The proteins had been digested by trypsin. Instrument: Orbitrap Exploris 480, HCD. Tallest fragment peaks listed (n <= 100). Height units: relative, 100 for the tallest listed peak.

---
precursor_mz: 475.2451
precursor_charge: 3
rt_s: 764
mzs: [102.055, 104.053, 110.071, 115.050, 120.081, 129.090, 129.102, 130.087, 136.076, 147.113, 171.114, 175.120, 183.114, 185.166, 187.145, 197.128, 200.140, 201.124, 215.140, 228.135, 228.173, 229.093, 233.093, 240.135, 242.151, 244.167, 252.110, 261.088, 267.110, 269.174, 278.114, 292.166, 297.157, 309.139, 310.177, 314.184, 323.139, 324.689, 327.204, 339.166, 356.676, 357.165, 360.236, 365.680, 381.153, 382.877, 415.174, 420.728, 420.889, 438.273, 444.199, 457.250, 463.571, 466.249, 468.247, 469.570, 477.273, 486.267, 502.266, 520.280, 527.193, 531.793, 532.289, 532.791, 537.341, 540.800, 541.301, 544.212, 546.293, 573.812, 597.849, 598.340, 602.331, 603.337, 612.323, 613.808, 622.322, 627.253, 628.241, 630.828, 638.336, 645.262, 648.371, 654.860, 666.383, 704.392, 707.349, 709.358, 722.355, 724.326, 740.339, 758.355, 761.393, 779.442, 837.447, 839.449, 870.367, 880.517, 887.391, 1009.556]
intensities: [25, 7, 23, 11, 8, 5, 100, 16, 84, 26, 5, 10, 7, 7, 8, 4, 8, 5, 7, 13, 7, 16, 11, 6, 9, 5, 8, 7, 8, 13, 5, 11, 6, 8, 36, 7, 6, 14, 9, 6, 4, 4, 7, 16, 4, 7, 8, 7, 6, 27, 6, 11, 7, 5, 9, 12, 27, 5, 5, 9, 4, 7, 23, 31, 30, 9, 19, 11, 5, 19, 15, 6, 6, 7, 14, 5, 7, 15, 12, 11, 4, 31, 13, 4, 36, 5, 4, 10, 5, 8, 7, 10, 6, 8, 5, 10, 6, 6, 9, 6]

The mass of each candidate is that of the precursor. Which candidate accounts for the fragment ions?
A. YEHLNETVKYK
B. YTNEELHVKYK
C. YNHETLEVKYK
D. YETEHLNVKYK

C; YNHETLEVKYK. b and y ions matched to peaks: 8 for A, 8 for B, 18 for C and 8 for D.

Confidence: 99%
Ions assigned: 147.113 (y1); 310.177 (y2); 438.273 (y3); 537.341 (y4); 269.174 (y4++); 666.383 (y5); 880.517 (y7); 1009.556 (y8); 573.812 (y9++); 382.877 (y9+++); 630.828 (y10++); 420.889 (y10+++); 278.114 (b2); 415.174 (b3); 544.212 (b4); 645.262 (b5); 323.139 (b5++); 758.355 (b6); 887.391 (b7); 444.199 (b7++); 129.102 (y1-H2O); 130.087 (y1-NH3); 292.166 (y2-H2O); 648.371 (y5-H2O); 324.689 (y5-H2O++); 622.322 (y10-NH3++); 261.088 (b2-NH3); 527.193 (b4-NH3); 627.253 (b5-H2O); 628.241 (b5-NH3); 740.339 (b6-H2O); 870.367 (b7-NH3); 469.570 (p-NH3+++); 187.145 (internal TL-CO); 197.128 (internal TL-H2O); 215.140 (internal TL); 228.173 (internal VK); 252.110 (internal NH); 267.110 (internal HE); 381.153 (internal NHE); 520.280 (internal EVKY); 102.055 (Imm-E); 110.071 (Imm-H); 136.076 (Imm-Y)